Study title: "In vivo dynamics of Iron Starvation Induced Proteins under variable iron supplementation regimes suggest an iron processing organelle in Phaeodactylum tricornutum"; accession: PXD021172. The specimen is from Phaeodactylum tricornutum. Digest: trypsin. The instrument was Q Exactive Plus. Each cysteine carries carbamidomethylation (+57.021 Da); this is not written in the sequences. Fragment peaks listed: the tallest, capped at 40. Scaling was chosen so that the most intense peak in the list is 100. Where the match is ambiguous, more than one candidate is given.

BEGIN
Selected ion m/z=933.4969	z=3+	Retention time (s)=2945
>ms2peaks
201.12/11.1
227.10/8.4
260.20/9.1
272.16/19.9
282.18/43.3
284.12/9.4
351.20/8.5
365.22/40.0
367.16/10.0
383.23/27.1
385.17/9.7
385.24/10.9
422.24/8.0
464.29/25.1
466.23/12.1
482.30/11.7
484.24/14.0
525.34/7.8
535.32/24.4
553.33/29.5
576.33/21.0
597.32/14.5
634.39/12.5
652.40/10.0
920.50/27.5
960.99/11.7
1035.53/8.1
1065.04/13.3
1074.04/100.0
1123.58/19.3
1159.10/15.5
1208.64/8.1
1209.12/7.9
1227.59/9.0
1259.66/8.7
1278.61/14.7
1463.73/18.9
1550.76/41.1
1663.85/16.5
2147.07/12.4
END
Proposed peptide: PALTVAVPEGTVISGKNEDGSTVSGTALK
Est. probability: 99%
PTMs: none
Bond coverage: 14 of 28
Protein match: Uncharacterized protein (PTTT1_LOCUS39312, A0A8J9TIT4)
Protein positions: 45-73
Observed mass: 2797.469 Da
Peptide ends: one end was not made by the enzyme
Residues whose order the peaks leave open: P1-L3, P8-E9, G10-V12, G15-K16, N17-E18, G20-V23, S24-A27, L28-K29
Ion assignments: int(TV) = 201.12; int(PE) = 227.10; y2 = 260.20; int(TVA) = 272.16; b3 = 282.18; int(PEG) = 284.12; b4-H2O = 365.22; b4 = 383.23; int(PEGT) = 385.17; int(ALTV) = 385.24; b5-H2O = 464.29; b5 = 482.30; int(PEGTV) = 484.24; a6 = 525.34; b6-H2O = 535.32; b6 = 553.33; y6 = 576.33; int(PEGTVI) = 597.32; b7-H2O = 634.39; b7 = 652.40; y10 = 920.50; y20^2+ = 960.99; y11 = 1035.53; y22-H2O^2+ = 1065.04; y22^2+ = 1074.04; y23^2+ = 1123.58; y24^2+ = 1159.10; y25^2+ = 1208.64; y13 = 1278.61; y15 = 1463.73; y16 = 1550.76; y17 = 1663.85; y22 = 2147.07